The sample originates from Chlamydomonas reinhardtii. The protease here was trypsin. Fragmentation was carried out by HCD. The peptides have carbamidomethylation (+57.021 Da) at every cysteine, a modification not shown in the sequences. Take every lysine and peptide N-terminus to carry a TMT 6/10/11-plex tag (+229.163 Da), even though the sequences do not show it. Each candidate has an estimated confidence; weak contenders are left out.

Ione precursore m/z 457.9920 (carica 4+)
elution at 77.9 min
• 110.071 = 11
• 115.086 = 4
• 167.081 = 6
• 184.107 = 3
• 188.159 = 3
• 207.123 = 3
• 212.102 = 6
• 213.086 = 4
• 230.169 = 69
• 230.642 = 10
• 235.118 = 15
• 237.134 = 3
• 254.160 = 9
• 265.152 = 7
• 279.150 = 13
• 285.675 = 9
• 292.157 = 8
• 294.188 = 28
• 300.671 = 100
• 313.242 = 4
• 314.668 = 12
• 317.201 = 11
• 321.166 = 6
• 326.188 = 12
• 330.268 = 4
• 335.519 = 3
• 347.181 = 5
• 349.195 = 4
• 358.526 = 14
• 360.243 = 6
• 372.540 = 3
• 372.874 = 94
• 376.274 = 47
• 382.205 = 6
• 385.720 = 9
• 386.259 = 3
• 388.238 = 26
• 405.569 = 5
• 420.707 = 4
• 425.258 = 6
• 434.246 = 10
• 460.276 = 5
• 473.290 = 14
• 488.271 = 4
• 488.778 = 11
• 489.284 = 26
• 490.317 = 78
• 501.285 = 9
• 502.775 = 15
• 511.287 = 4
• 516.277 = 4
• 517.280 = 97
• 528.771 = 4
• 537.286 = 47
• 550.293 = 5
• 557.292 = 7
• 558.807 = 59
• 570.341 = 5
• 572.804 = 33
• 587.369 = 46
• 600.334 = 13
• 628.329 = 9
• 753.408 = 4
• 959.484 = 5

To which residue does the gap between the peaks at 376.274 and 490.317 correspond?
With a residue mass of 114.043, asparagine (N) matches the gap of 114.043.

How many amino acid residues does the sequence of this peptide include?
12 amino acid residues.

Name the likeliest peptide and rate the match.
{"SAEPRPHS(+79.97)APNK": "99%"}

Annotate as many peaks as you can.
b3 = 517.280; y2 = 490.317; whole tag = 230.169; b8-H3PO4^2+ = 537.286; y1 = 376.274; y3 = 587.369; b9-H3PO4^2+ = 572.804; y3^2+ = 294.188; a3 = 489.284; b2 = 388.238; b7^2+ = 502.775; internal-PH = 235.118; y2-NH3 = 473.290; imm H = 110.071; b1 = 317.201; b6^2+ = 434.246; b5^2+ = 385.720; internal-PR = 254.160; y3-NH3^2+ = 285.675; internal-PN = 212.102; a2 = 360.243; y3-NH3 = 570.341; b5-NH3 = 753.408; internal-PRPH = 488.271; internal-PH-CO = 207.123; b7^3+ = 335.519; internal-PN-CO = 184.107

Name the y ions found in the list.
y1, y2 and y3.

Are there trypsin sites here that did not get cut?
None were missed.

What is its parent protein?
Flagellar associated protein (CHLRE_16g654150v5, A0A2K3CT22), residues 135 to 146.